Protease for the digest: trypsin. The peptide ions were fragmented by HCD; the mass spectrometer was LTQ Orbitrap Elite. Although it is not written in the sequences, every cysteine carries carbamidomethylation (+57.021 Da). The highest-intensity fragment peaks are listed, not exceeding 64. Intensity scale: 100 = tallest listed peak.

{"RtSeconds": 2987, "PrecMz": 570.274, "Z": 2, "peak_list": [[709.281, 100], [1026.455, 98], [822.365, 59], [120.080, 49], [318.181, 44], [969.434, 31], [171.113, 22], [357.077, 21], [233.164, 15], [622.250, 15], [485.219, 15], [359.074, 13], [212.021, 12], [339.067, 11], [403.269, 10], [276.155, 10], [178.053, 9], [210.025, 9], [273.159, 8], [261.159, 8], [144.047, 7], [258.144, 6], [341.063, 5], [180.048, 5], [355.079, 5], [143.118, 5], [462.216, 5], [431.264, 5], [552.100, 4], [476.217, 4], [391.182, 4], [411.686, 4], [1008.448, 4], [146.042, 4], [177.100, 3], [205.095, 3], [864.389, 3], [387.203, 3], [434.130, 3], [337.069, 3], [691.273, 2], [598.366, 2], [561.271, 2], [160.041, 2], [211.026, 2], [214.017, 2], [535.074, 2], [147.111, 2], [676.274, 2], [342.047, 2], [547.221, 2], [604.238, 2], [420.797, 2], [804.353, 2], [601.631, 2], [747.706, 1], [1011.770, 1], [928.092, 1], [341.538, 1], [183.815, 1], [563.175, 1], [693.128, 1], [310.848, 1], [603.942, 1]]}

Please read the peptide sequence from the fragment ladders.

Taking the precursor at m/z 570.274 with its charge of 2+, we get a neutral mass of 1138.533 Da.

y ladder, read from the C-terminal end, beginning with water plus a proton (19.018):
y1 147.111: +128.093 = K
y2 276.155: +129.044 = E
y3 391.182: +115.027 = D
y4 462.216: +71.034 = A
y5 622.250: +160.034 = C(+57.02)
y6 709.281: +87.031 = S
y7 822.365: +113.084 = L/I
y8 969.434: +147.069 = F
y9 1026.455: +57.021 = G
Last y ion to MH+: 113.09 = L/I

Take a proton (1.007) as the start and read the b series from the N-terminus:
b2 171.113: +170.106 = a gap that fits A + V, or G + L/I (order open)
b3 318.181: +147.068 = F
b4 431.264: +113.083 = L/I
b 864.389: +433.125 = residues left unassigned
Interval from the last b ion to the full peptide (MH+ less H2O): 257.14 = a gap that fits E + K, or R + T (order open)

The spectrum is assigned to IGFLSCADEK, calculated mass 1138.533 Da. Caveat: nothing in these steps tells L from I.

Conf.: near certain, 99%
Peak identities:
| m/z | ion |
|---|---|
| 709.281 | y6 |
| 1026.455 | y9 |
| 822.365 | y7 |
| 120.080 | imm F |
| 318.181 | b3 |
| 969.434 | y8 |
| 171.113 | b2 |
| 233.164 | int(FL-CO) |
| 622.250 | y5 |
| 485.219 | y8^2 |
| 403.269 | a4 |
| 276.155 | y2 |
| 261.159 | int(FL) |
| 258.144 | y2-H2O |
| 143.118 | a2 |
| 462.216 | y4 |
| 431.264 | b4 |
| 476.217 | y8-H2O^2 |
| 391.182 | y3 |
| 411.686 | y7^2 |
| 1008.448 | y9-H2O |
| 177.100 | int(GF-CO) |
| 205.095 | int(GF) |
| 864.389 | b8 |
| 434.130 | int(SCAD) |
| 691.273 | y6-H2O |
| 561.271 | prec-H2O^2 |
| 147.111 | y1 |
| 604.238 | y5-H2O |
| 804.353 | y7-H2O |